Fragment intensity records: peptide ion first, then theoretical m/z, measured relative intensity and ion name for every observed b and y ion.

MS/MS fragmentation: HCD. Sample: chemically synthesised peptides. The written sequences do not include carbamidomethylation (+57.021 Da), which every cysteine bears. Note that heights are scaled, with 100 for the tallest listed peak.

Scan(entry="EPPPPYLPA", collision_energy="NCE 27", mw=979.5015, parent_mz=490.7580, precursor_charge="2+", ms2={794.408: (30, "b7"), 754.413: (7, "y7"), 681.324: (5, "b6"), 657.361: (4, "y6"), 518.261: (1, "b5"), 421.208: (1, "b4"), 324.155: (1, "b3"), 300.192: (2, "y3"), 227.103: (1, "b2"), 187.108: (100, "y2")})

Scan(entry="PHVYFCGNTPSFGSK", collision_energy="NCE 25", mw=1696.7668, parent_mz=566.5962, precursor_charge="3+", ms2={975.414: (18, "b8"), 894.432: (15, "y9"), 861.371: (12, "b7"), 837.410: (10, "y8"), 804.350: (11, "b6"), 723.367: (28, "y7"), 644.319: (26, "b5"), 622.320: (100, "y6"), 538.735: (43, "b9++"), 525.267: (11, "y5"), 497.251: (20, "b4"), 488.211: (15, "b8++"), 438.235: (5, "y4"), 362.187: (12, "y7++"), 334.187: (10, "b3"), 322.663: (4, "b5++"), 311.663: (21, "y6++"), 291.166: (7, "y3"), 263.137: (6, "y5++"), 235.119: (29, "b2"), 234.145: (3, "y2"), 147.113: (16, "y1")})

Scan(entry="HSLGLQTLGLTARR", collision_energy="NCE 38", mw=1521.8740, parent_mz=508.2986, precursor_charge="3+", ms2={1185.706: (1, "y11"), 1015.601: (2, "y9"), 907.500: (1, "b9"), 887.542: (6, "y8"), 786.494: (6, "y7"), 737.394: (4, "b7"), 693.415: (100, "y13++"), 674.888: (2, "b13++"), 673.410: (16, "y6"), 649.899: (57, "y12++"), 636.346: (7, "b6"), 616.389: (3, "y5"), 593.357: (40, "y11++"), 564.846: (7, "y10++"), 508.304: (34, "y9++"), 508.288: (34, "b5"), 503.305: (6, "y4"), 444.275: (7, "y8++"), 402.257: (3, "y3"), 395.204: (7, "b4"), 393.751: (7, "y7++"), 369.201: (2, "b7++"), 338.182: (3, "b3"), 337.209: (4, "y6++"), 331.220: (1, "y2"), 318.677: (1, "b6++"), 308.698: (2, "y5++"), 254.648: (1, "b5++"), 252.156: (1, "y4++"), 225.098: (43, "b2"), 201.632: (1, "y3++"), 198.106: (1, "b4++"), 175.119: (35, "y1")})

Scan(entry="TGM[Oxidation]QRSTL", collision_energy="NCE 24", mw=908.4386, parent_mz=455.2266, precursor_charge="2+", ms2={808.398: (55, "y7"), 778.351: (57, "b7"), 751.377: (58, "y6"), 677.304: (36, "b6"), 604.341: (86, "y5"), 404.703: (31, "y7++"), 389.679: (92, "b7++"), 376.192: (100, "y6++"), 233.150: (28, "y2"), 159.076: (38, "b2"), 132.102: (61, "y1")})

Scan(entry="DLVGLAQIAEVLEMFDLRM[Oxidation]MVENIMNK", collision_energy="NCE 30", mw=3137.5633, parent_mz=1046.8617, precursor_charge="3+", ms2={1406.199: (7, "y24++"), 1394.695: (6, "y11"), 1377.688: (1, "y23++"), 1374.194: (4, "b24++"), 1321.146: (17, "y22++"), 1285.628: (13, "y21++"), 1281.611: (3, "y10"), 1221.599: (17, "y20++"), 1165.057: (35, "y19++"), 1129.538: (12, "y18++"), 1125.510: (3, "y9"), 1109.620: (1, "b11"), 1065.017: (4, "y17++"), 1015.483: (9, "y16++"), 1010.552: (1, "b10"), 958.940: (8, "y15++"), 894.419: (4, "y14++"), 881.509: (4, "b9"), 847.434: (4, "y7"), 828.899: (2, "y13++"), 810.472: (12, "b8"), 755.365: (1, "y12++"), 748.366: (7, "y6"), 697.851: (5, "y11++"), 697.388: (14, "b7"), 619.323: (8, "y5"), 569.329: (20, "b6"), 505.280: (3, "y4"), 498.292: (26, "b5"), 392.196: (16, "y3"), 385.208: (67, "b4"), 328.187: (27, "b3"), 261.156: (20, "y2"), 229.118: (100, "b2"), 147.113: (5, "y1")})

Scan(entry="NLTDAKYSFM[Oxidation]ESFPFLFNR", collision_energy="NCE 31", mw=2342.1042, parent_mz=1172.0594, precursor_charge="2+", ms2={1828.873: (9, "y14"), 1700.778: (40, "y13"), 1537.714: (61, "y12"), 1450.682: (15, "y11"), 1303.614: (17, "y10"), 1156.579: (31, "y9"), 1058.496: (24, "y17++"), 1040.505: (7, "b9"), 1027.536: (40, "y8"), 1007.972: (9, "y16++"), 950.459: (30, "y15++"), 940.504: (29, "y7"), 914.940: (17, "y14++"), 893.436: (17, "b8"), 806.404: (45, "b7"), 793.436: (100, "y6"), 643.341: (11, "b6"), 549.314: (16, "y4"), 515.246: (40, "b5"), 444.209: (31, "b4"), 436.230: (31, "y3"), 329.182: (13, "b3"), 289.162: (16, "y2"), 228.134: (42, "b2"), 175.119: (24, "y1")})

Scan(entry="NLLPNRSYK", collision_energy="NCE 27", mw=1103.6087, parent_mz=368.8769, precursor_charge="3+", ms2={764.405: (10, "y6"), 667.352: (5, "y5"), 553.309: (1, "y4"), 495.790: (1, "y8++"), 439.248: (19, "y7++"), 397.208: (1, "y3"), 382.706: (100, "y6++"), 341.218: (1, "b3"), 310.176: (1, "y2"), 277.158: (1, "y4++"), 228.134: (4, "b2"), 147.113: (4, "y1")})

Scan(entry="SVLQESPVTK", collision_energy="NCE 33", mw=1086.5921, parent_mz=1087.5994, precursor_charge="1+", ms2={901.499: (13, "y8"), 840.446: (2, "b8"), 788.415: (10, "y7"), 741.378: (4, "b7"), 660.356: (18, "y6"), 644.325: (8, "b6"), 557.293: (12, "b5"), 531.314: (45, "y5"), 444.282: (100, "y4"), 428.250: (6, "b4"), 347.229: (3, "y3"), 300.192: (8, "b3"), 248.160: (26, "y2"), 187.108: (10, "b2"), 147.113: (1, "y1")})

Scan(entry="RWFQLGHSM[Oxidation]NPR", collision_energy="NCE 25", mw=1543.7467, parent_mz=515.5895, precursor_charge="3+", ms2={927.447: (3, "y8"), 814.362: (20, "y7"), 788.420: (70, "b6"), 757.341: (21, "y6"), 731.399: (21, "b5"), 694.830: (17, "y11++"), 685.825: (5, "b11++"), 637.298: (26, "b10++"), 620.282: (100, "y5"), 618.315: (47, "b4"), 601.790: (2, "y10++"), 580.277: (7, "b9++"), 533.250: (22, "y4"), 528.256: (2, "y9++"), 506.759: (40, "b8++"), 490.256: (12, "b3"), 464.227: (5, "y8++"), 463.243: (82, "b7++"), 407.685: (25, "y7++"), 394.714: (6, "b6++"), 386.215: (9, "y3"), 379.174: (68, "y6++"), 366.203: (4, "b5++"), 310.645: (4, "y5++"), 309.661: (21, "b4++"), 272.172: (14, "y2"), 175.119: (12, "y1")})

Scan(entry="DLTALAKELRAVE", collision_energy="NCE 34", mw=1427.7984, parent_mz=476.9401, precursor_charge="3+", ms2={1028.610: (6, "y9"), 915.526: (21, "y8"), 844.489: (19, "y7"), 716.394: (26, "y6"), 657.393: (2, "y12++"), 600.851: (100, "y11++"), 591.846: (6, "b11++"), 587.351: (18, "y5"), 556.327: (1, "b10++"), 550.327: (30, "y10++"), 514.809: (27, "y9++"), 474.267: (6, "y4"), 458.267: (19, "y8++"), 422.748: (14, "y7++"), 357.213: (6, "b7++"), 330.166: (4, "b3"), 294.179: (1, "y5++"), 247.129: (2, "y2"), 229.118: (24, "b2"), 148.060: (17, "y1")})

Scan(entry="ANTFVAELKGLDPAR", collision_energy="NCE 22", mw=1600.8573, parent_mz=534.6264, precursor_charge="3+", ms2={765.917: (8, "y14++"), 708.896: (100, "y13++"), 658.372: (54, "y12++"), 628.341: (7, "y6"), 584.838: (59, "y11++"), 535.304: (77, "y10++"), 533.272: (1, "b5"), 499.785: (6, "y9++"), 458.236: (2, "y4"), 435.264: (11, "y8++"), 434.203: (1, "b4"), 378.722: (4, "y7++"), 343.209: (18, "y3"), 287.135: (14, "b3"), 186.087: (30, "b2")})

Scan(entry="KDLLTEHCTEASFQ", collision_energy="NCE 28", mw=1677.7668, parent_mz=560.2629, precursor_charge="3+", ms2={1385.637: (2, "b12"), 766.856: (32, "b13++"), 693.322: (54, "b12++"), 649.806: (26, "b11++"), 614.287: (16, "b10++"), 549.766: (2, "b9++"), 470.297: (2, "b4"), 357.213: (2, "b3"), 294.145: (15, "y2"), 244.129: (4, "b2"), 147.076: (100, "y1")})

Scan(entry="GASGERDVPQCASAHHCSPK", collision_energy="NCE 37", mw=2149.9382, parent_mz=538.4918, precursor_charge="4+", ms2={1154.483: (24, "y10"), 994.452: (31, "y9"), 923.415: (39, "y8"), 869.411: (20, "b9"), 772.358: (54, "b8"), 765.346: (38, "y6"), 690.301: (27, "y12++"), 674.967: (59, "y18+++"), 673.290: (83, "b7"), 645.956: (19, "y17+++"), 628.287: (61, "y5"), 577.745: (60, "y10++"), 497.730: (20, "y9++"), 491.228: (32, "y4"), 462.211: (19, "y8++"), 435.209: (22, "b9++"), 383.177: (18, "y6++"), 331.198: (30, "y3"), 244.166: (100, "y2"), 147.113: (31, "y1"), 129.066: (71, "b2")})

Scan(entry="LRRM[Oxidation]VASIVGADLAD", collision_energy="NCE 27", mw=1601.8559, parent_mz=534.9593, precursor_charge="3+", ms2={735.417: (12, "b14++"), 699.898: (50, "b13++"), 643.356: (100, "b12++"), 585.842: (5, "b11++"), 550.324: (5, "b10++"), 521.813: (6, "b9++"), 472.279: (2, "b8++"), 318.166: (1, "y3"), 205.082: (11, "y2"), 134.045: (10, "y1")})